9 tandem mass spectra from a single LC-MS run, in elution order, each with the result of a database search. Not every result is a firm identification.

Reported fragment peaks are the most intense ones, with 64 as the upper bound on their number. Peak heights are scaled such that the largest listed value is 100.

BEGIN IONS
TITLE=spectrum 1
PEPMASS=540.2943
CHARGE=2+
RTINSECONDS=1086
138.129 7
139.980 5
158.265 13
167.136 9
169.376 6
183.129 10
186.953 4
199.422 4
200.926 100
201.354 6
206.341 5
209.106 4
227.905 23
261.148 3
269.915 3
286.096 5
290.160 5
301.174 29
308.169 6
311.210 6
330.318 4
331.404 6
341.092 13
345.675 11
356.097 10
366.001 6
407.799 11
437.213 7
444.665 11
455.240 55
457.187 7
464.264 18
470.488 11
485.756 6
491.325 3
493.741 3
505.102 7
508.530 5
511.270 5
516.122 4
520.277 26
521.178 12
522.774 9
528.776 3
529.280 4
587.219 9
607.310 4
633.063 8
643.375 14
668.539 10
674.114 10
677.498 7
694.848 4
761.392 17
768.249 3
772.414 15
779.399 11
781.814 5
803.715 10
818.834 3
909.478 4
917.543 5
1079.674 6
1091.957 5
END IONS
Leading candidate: AVHEGATIPGK, 0.90
Share of listed intensity explained: 20%
Peak annotations:
ion	m/z
b3-H2O	290.160
b3	308.169
b4	437.213
y9 2+	455.240
y7	643.375
b8-H2O	761.392
y8	772.414
b8	779.399
y9	909.478

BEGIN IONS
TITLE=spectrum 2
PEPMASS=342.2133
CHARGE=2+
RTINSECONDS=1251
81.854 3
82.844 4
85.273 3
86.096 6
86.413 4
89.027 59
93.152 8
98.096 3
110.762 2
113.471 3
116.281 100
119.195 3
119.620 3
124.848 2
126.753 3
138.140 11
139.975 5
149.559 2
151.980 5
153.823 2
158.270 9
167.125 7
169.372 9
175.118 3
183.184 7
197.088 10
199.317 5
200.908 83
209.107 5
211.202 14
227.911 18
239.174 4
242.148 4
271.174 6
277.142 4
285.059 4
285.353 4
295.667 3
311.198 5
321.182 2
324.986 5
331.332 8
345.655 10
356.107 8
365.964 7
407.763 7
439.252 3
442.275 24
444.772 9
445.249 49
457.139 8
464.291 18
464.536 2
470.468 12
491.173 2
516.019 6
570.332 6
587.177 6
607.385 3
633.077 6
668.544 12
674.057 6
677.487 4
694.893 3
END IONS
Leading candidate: no confident match

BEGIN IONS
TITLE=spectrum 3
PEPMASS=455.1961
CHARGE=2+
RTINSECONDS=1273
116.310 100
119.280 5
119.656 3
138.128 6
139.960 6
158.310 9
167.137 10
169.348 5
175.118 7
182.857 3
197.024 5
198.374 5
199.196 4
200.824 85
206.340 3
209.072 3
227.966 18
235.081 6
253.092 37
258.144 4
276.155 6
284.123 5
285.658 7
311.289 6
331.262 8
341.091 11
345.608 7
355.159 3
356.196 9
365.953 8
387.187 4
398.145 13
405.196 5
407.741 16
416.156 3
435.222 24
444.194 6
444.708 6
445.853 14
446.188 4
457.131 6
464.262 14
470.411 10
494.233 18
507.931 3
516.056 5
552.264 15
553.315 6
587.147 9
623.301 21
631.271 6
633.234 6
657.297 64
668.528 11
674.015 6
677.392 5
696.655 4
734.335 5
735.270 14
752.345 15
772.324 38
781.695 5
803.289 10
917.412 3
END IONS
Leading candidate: HDYGFDR, 0.55
Peak annotations:
ion	m/z
y1	175.118
b2-H2O	235.081
b2	253.092
b3-H2O	398.145
b3	416.156
parent-H2O 2+	446.188
y4	494.233
y5	657.297
b6	735.270
y6	772.324

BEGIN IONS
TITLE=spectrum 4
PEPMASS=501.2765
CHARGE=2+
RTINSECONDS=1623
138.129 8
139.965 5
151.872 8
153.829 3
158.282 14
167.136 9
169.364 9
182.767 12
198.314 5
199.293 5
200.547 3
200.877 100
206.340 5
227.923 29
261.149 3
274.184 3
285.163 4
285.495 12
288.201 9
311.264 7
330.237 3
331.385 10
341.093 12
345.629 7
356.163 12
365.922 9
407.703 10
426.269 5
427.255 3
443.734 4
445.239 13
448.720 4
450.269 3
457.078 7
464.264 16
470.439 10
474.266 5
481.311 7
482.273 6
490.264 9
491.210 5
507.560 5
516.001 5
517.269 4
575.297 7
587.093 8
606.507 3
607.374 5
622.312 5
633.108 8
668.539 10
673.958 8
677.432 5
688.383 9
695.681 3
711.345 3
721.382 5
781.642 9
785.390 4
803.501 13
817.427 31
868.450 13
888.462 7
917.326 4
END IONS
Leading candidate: IAELEVAEK, 0.75
Peak annotations:
ion	m/z
b4	427.255
y5	575.297
y6	688.383
y7	817.427
y8	888.462

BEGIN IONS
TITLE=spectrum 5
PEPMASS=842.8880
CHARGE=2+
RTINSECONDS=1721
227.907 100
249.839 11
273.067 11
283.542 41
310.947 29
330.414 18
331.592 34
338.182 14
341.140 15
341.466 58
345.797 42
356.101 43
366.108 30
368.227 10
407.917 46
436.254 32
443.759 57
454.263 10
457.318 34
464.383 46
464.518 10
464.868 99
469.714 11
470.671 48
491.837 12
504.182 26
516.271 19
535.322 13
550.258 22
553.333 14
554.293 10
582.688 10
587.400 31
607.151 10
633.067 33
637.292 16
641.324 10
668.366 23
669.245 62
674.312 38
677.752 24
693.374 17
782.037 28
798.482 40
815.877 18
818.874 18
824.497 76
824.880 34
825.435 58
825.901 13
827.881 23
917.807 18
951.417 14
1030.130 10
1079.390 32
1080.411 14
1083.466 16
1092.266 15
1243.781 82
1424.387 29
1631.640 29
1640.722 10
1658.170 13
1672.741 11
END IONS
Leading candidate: no peptide assigned

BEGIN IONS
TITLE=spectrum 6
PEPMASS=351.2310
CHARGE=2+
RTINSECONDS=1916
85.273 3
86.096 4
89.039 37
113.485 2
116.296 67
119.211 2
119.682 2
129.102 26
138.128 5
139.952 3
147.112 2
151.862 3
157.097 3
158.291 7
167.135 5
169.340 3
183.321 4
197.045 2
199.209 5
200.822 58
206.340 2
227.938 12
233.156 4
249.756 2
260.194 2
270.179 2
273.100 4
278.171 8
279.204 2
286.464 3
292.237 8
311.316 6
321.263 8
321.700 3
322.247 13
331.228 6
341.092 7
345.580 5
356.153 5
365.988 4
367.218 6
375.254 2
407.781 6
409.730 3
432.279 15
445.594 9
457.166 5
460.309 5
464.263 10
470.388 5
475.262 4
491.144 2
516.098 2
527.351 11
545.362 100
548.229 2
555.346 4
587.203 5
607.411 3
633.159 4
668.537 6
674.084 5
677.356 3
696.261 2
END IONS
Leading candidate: GVLTAIK, 0.65
Peak annotations:
ion	m/z
imm(L/I)	86.096
a2	129.102
y1	147.112
b2	157.097
y2	260.194
b3	270.179
y3	331.228
y4	432.279
y5-H2O	527.351
y5	545.362
b6	555.346

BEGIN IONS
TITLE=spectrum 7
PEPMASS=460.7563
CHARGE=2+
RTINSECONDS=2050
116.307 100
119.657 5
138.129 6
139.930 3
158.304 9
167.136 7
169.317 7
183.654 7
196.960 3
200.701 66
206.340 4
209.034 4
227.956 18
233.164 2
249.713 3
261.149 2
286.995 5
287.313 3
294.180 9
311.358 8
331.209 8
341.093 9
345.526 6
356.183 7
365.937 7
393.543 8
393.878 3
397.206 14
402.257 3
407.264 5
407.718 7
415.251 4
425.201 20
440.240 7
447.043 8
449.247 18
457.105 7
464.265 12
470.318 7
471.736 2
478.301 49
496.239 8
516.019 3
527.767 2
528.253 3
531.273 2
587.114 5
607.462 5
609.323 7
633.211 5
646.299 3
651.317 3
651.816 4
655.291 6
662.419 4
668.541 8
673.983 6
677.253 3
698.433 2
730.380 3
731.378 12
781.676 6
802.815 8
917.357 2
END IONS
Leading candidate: EEAIALFK, 0.60
Peak annotations:
ion	m/z
y2	294.180
y3	407.264
b4-H2O	425.201
y4	478.301
b5-H2O	496.239
b6-H2O	609.323
y6	662.419

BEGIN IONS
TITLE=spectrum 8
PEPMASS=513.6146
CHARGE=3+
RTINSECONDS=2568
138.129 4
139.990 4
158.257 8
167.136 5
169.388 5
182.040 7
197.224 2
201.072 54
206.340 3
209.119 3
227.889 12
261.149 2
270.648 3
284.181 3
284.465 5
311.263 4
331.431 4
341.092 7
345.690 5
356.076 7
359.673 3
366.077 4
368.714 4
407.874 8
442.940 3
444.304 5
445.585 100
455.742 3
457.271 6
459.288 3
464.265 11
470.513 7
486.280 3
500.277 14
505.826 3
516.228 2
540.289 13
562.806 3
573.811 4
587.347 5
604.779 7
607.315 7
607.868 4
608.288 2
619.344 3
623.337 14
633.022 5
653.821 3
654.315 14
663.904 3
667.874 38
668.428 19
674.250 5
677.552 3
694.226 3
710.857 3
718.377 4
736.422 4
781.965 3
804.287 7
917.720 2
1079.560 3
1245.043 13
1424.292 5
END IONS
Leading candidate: GFPIIEKDVFAFR, 0.55
Peak annotations:
ion	m/z
y4 2+	270.648
y11 3+	445.585
b9 2+	500.277
y4	540.289
y9 2+	562.806
b10 2+	573.811
y10 2+	619.344
y11 2+	667.874

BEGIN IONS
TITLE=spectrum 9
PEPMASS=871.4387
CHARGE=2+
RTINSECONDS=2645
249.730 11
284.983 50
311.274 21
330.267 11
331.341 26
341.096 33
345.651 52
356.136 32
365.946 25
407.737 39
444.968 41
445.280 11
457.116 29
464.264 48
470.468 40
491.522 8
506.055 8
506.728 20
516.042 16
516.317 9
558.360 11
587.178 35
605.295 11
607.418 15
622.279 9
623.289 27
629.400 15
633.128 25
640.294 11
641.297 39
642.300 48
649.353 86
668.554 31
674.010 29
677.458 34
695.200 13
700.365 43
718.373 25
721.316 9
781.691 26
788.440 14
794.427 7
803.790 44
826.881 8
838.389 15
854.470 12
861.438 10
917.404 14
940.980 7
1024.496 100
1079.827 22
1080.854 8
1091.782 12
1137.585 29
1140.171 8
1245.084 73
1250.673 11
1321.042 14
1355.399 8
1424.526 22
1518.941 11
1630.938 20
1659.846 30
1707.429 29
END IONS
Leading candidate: TGDAFLLYPDPIYEK, 0.80
Peak annotations:
ion	m/z
b6	605.295
y5	649.353
b7-H2O	700.365
b7	718.373
y7	861.438
y8	1024.496
y9	1137.585
y10	1250.673

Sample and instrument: The specimen is from Bombyx mori. Cleavage enzyme: trypsin. MS instrument: LTQ Orbitrap.